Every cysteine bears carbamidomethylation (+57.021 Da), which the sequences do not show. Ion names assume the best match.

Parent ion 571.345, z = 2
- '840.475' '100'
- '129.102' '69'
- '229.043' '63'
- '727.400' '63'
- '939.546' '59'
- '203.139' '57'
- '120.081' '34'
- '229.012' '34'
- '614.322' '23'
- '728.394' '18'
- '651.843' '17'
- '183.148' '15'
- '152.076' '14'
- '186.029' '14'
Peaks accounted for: y2 = 203.139, b5 = 614.322, b6 = 727.400, b7 = 840.475, b8 = 939.546
Peptide matches: {"KQLEDILVLA": "90%"}
Mods: none
Molecular formula: C52H92N12O16
Calculated monoisotopic mass: 1140.6754 Da
Intensity explained: 52%
From protein: Microtubule-actin cross-linking factor 1, isoforms 6/7 (MACF1, O94854)
Protein's organism: Homo sapiens
Neutral mass: 1140.675 Da

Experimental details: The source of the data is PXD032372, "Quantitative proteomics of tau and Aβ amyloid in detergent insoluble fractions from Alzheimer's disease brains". Derived from Homo sapiens. Experimental condition: material: frontal cortex; clinical group: Alzheimer's disease. The digestion used Lys-N. Peptides were fragmented with HCD and the spectra were recorded on Orbitrap Eclipse.